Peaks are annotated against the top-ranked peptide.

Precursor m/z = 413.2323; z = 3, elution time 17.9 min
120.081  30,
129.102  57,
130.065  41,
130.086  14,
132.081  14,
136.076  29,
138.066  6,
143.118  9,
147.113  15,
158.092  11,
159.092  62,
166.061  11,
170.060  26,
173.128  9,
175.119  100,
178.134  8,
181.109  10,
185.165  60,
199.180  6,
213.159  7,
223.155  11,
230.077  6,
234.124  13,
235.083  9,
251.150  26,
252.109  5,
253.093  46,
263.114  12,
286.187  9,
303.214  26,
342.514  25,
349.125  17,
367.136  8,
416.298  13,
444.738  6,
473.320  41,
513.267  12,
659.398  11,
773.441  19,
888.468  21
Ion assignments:
158.092: y1-NH3+
159.092: imm W
175.119: y1+
185.165: a2+
213.159: b2+
223.155: internal-LH-CO
230.077: internal-DN
251.150: internal-LH
253.093: internal-HD
286.187: y2-NH3+
303.214: y2+
342.514: y8+++
367.136: internal-HDN
416.298: y3+
444.738: y7++
473.320: y4+
513.267: y8++
659.398: y5+
773.441: y6+
888.468: y7+
Peptide: VLHDNWGIKR 99%
Modifications: none
Formula: C56H88N18O14
Theoretical neutral mass: 1236.6727 Da
Share of listed intensity explained: 61%
Backbone bonds with an ion: 8 of 9
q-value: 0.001

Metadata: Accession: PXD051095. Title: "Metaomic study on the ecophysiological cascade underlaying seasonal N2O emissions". Experimental condition: organism: wastewater treatment plant microbial community; extract: total protein, tryptic peptides. The peptides result from digestion with trypsin. The peptide ions were fragmented by HCD; the mass spectrometer was Q Exactive Plus.